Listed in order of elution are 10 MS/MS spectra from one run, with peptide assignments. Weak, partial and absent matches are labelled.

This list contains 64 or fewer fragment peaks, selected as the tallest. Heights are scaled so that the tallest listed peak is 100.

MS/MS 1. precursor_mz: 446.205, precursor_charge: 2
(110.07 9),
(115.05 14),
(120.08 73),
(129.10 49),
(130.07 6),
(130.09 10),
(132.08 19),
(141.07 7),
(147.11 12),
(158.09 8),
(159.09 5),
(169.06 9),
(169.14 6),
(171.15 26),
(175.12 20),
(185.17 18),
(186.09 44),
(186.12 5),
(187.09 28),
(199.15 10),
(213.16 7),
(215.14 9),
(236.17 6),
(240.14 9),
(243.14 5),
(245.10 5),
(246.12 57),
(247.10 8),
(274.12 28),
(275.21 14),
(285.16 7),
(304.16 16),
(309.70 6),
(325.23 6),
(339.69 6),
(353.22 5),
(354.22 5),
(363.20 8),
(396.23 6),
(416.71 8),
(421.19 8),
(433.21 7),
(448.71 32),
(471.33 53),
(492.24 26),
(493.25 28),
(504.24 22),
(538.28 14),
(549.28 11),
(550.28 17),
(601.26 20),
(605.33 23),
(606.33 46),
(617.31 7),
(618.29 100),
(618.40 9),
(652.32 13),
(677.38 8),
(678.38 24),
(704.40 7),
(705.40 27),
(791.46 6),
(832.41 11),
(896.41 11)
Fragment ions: y(1)-NH3 158.09, W immonium 159.09, y(1) 175.12, a(2) 246.12, b(2) 274.12, y(2) 304.16, y(3) 433.21, y(4) 504.24, y(5)-NH3 601.26, y(5) 618.29
ID: SWNAEER
Match probability: 98%
Modified residues: none
Molecular formula: C37H54N12O14
Matched intensity: 25%
Cleavages seen: 5 of 6
Neutral mass: 890.395 Da
Order taken from the database: S1-W2

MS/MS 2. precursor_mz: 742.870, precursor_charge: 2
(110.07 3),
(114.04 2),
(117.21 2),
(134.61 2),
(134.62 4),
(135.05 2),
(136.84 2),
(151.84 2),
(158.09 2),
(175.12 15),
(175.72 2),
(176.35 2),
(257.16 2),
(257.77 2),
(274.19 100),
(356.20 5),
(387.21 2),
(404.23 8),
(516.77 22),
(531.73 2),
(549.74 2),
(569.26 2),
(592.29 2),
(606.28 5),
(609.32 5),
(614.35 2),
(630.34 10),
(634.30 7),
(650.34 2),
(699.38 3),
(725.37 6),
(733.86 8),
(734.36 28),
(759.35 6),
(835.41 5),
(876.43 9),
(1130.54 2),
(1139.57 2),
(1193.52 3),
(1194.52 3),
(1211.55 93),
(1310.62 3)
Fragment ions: H immonium 110.07, y(1)-NH3 158.09, y(1) 175.12, y(2)-NH3 257.16, y(2) 274.19, y(8)(2+) 516.77, b(5)-NH3 592.29, b(10)(2+) 606.28, b(5) 609.32, y(10)-NH3(2+) 634.30, p-H2O(2+) 733.86, p-NH3(2+) 734.36, b(7) 835.41, y(7) 876.43, b(10)-NH3 1194.52, b(10) 1211.55, b(11) 1310.62
ID: ISHDRPEFNDVR
Match probability: 90%
Modified residues: none
Molecular formula: C63H97N21O21
Matched intensity: 80%
Cleavages seen: 5 of 11
Neutral mass: 1483.725 Da
Order taken from the database: I1-D4, P6-E7, F8-D10

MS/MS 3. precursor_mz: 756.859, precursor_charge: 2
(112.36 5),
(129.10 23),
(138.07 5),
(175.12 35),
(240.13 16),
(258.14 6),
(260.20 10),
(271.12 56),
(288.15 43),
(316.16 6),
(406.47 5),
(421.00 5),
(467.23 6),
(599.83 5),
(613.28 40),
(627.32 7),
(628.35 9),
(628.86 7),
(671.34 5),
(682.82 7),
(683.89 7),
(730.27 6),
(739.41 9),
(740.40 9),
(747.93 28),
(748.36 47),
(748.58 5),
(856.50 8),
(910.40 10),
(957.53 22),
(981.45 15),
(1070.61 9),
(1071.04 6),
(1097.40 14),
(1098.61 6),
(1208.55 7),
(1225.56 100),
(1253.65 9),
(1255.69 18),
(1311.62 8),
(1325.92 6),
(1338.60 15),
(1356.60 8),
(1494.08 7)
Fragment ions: y(1) 175.12, b(2)-NH3 271.12, b(2) 288.15, int. PFA 316.16, y(3) 467.23, y(11)(2+) 613.28, y(12)-NH3(2+) 682.82, p-NH3(2+) 748.36, y(8) 910.40, y(9) 981.45, y(11)-NH3 1208.55, y(11) 1225.56, b(12) 1338.60
ID: MRPFANGQGSYER
Match probability: 90%
Modified residues: none
Molecular formula: C64H97N21O20S
Matched intensity: 57%
Cleavages seen: 5 of 12
Neutral mass: 1511.703 Da
Order taken from the database: M1-R2, P3-F4, N6-S10, Y11-E12

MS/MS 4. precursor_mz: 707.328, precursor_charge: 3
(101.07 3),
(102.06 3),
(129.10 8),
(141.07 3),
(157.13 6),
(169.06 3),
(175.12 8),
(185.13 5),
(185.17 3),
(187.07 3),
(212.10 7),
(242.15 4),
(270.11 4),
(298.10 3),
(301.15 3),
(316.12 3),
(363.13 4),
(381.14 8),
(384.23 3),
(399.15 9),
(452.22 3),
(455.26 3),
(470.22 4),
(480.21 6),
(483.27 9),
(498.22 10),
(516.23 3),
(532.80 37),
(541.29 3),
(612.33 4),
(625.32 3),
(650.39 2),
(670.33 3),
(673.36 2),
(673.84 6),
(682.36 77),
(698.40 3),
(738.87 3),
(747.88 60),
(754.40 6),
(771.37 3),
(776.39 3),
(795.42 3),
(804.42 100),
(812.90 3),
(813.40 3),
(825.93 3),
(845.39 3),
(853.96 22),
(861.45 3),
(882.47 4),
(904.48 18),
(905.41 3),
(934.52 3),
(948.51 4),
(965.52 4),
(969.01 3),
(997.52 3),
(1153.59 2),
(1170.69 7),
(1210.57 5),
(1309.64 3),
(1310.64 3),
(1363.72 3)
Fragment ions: Q immonium 101.07, y(1)-H2O 129.10, b(2)-H2O 141.07, b(3)-H2O 212.10, b(4) 301.15, y(4) 541.29, y(5) 612.33, y(13)(2+) 670.33, y(7) 754.40, y(15)(2+) 771.37, y(8) 882.47
ID: GTAAM(ox)MMANGSAQQAAAHWAK
Match probability: 45%
Next best: GTAAMM(ox)MANGSAQQAAAHWAK - 40%
Same sequence; the site is what is uncertain.
Neutral mass: 2118.962 Da

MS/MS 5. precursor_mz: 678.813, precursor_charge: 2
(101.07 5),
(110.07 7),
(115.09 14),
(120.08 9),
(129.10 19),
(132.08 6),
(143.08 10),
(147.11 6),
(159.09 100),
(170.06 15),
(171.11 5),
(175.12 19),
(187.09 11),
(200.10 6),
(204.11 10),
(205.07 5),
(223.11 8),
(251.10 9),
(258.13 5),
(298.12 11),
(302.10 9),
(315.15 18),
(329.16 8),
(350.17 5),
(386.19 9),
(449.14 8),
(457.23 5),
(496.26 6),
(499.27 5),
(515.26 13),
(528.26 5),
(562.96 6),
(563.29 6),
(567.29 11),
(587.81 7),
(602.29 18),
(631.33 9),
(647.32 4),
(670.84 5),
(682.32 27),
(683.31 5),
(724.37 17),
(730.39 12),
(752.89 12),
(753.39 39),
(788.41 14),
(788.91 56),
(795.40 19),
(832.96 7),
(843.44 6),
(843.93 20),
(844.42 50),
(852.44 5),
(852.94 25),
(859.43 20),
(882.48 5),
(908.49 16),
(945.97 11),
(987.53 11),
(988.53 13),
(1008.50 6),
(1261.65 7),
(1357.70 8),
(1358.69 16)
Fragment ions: y(1) 175.12, b(3) 302.10, b(4) 449.14, y(4) 496.26, y(9)(2+) 528.26, y(5) 567.29, y(6) 682.32, y(7) 795.40, y(8) 908.49
ID: DEGM(ox)LIDATYGR
Match probability: 90%
Modified residues: oxidation on M4
Molecular formula: C56H89N15O22S
Matched intensity: 14%
Cleavages seen: 7 of 11
Neutral mass: 1355.611 Da
Order taken from the database: D1-G3, T9-G11
Probable second peptide in the scan: AAWQAFPSWKEKSPQDR/3 at m/z 678.00, with b(2) 143.08, b(3) 329.16, y(4) 515.26, y(5) 602.29, y(6) 730.39, y(7) 859.43, y(8) 987.53, y(11) 1357.70

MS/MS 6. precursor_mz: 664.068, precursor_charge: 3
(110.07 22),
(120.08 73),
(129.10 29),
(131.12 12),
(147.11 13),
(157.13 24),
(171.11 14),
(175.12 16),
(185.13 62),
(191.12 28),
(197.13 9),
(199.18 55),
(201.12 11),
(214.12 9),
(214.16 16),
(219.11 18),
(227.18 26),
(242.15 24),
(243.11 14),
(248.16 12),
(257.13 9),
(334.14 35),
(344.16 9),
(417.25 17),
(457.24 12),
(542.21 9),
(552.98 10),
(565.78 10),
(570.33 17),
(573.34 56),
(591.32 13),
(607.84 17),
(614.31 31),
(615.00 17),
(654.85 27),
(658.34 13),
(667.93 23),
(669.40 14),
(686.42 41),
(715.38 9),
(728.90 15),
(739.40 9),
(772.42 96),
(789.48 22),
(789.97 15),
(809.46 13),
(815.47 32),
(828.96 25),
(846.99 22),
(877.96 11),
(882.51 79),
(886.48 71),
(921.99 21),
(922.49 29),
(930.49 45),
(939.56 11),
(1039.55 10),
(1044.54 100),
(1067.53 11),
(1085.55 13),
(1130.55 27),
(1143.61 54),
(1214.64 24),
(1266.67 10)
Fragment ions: y(1)-H2O 129.10, y(1) 147.11, a(2) 199.18, y(4)-NH3(2+) 201.12, b(2) 227.18, y(2) 248.16, y(13)(2+) 667.93, y(16)(2+) 789.48, b(17)(2+) 815.47, y(17)(2+) 846.99, y(18)(2+) 882.51
ID: IIADGGEPAVARPVLLGITK
Match probability: 90%
Modified residues: none
Molecular formula: C90H156N24O26
Matched intensity: 20%
Cleavages seen: 7 of 19
Neutral mass: 1989.182 Da
Order taken from the database: G5-E7, P8-G17
Probable second peptide in the scan: IAVNDELGVLER/2 at m/z 664.37, with y(1) 175.12, b(2) 185.13, y(3) 417.25, y(5) 573.34, y(6) 686.42, y(8) 930.49, y(9) 1044.54, y(10) 1143.61, y(11) 1214.64

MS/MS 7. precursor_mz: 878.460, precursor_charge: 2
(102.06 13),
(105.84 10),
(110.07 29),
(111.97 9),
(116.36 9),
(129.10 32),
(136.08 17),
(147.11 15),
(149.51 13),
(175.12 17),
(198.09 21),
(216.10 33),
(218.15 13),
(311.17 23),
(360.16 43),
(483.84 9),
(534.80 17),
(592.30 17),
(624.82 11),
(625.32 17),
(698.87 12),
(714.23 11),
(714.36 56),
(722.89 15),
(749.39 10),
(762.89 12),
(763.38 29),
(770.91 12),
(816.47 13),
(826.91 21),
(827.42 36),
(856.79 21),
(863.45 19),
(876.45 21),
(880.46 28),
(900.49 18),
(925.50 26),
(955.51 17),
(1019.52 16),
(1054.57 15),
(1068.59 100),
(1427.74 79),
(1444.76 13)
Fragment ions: y(1) 175.12, b(2)-H2O 198.09, b(2) 216.10, b(3)-H2O 311.17, int. PFD 360.16, y(11)(2+) 534.80, y(12)(2+) 592.30, y(14)(2+) 714.36, y(15)(2+) 770.91, y(9) 900.49, y(11) 1068.59, y(14) 1427.74
ID: NTIPFDPAGPNVTSGIR
Match probability: 90%
Modified residues: none
Molecular formula: C77H122N22O25
Matched intensity: 45%
Cleavages seen: 6 of 16
Neutral mass: 1754.905 Da
Order taken from the database: N1-T2, P4-F5, P7-A8, G9-I16

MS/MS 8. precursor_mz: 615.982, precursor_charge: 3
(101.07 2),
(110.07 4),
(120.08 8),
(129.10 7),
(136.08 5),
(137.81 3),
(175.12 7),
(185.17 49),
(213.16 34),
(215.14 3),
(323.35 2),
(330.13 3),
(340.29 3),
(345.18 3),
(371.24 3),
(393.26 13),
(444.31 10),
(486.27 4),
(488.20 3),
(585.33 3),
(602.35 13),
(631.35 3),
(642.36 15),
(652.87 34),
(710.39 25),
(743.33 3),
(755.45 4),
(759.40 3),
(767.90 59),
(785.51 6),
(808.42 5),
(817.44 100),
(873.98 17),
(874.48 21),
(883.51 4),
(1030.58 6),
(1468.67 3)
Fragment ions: a(2) 101.07, F immonium 120.08, y(1) 175.12, y(3) 371.24, y(4) 486.27, y(5) 585.33, y(6) 642.36, y(7) 755.45
ID: GADLAFAMANELGVDVPR
Match probability: 90%
Modified residues: none
Molecular formula: C80H128N22O26S
Matched intensity: 10%
Cleavages seen: 6 of 17
Neutral mass: 1844.924 Da
Order taken from the database: G1-E11, V16-P17

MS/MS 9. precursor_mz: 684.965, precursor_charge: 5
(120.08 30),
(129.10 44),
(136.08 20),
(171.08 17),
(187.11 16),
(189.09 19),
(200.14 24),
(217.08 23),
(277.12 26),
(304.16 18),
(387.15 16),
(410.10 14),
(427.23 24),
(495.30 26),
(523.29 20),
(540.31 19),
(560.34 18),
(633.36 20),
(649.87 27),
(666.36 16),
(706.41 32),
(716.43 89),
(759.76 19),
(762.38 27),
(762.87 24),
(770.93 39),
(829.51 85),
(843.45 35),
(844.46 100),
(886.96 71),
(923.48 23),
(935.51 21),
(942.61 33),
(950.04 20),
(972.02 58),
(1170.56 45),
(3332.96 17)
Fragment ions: F immonium 120.08, Y immonium 136.08, a(2) 189.09, b(2) 217.08, y(2) 304.16, b(4)-H2O 387.15, int. PKPTA 495.30, y(15)(3+) 633.36, y(10)(2+) 649.87, y(11)(2+) 706.41, b(15)(2+) 762.38, y(12)(2+) 770.93, y(13)(2+) 844.46
ID: TDSTPVEQPKPTAGNPLFEIYSLFLDKKER
Match probability: 90%
Modified residues: none
Molecular formula: C155H242N38O49
Matched intensity: 34%
Cleavages seen: 7 of 29
Neutral mass: 3419.789 Da
Order taken from the database: T1-D2, S3-N15, P16-L17, Y21-K28, E29-R30

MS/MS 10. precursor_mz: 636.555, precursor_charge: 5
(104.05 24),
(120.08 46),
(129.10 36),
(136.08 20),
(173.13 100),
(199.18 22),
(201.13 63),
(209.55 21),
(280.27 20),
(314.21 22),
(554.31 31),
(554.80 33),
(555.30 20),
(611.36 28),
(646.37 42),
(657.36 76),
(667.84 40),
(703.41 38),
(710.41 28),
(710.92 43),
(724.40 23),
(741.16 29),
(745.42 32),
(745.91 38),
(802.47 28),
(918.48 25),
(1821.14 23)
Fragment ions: F immonium 120.08, a(2) 173.13, b(2) 201.13, b(3) 314.21, y(10)(2+) 554.31, y(12)(2+) 646.37, int. PKSEKS 657.36, y(6) 703.41, y(13)(2+) 710.41, y(7) 802.47
ID: TVIIGDPKSEKSDELFQALGTFVETLKGR
Match probability: 90%
Modified residues: none
Molecular formula: C142H232N36O46
Matched intensity: 50%
Cleavages seen: 7 of 28
Neutral mass: 3177.739 Da
Order taken from the database: T1-V2, I4-F16, A18-L19, G20-F22, E24-R29

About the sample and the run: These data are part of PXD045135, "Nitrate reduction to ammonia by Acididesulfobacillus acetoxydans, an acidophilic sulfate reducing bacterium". Taxonomy: Acididesulfobacillus acetoxydans. The peptides result from digestion with trypsin. Instrument: Orbitrap Exploris 480; fragmentation: HCD.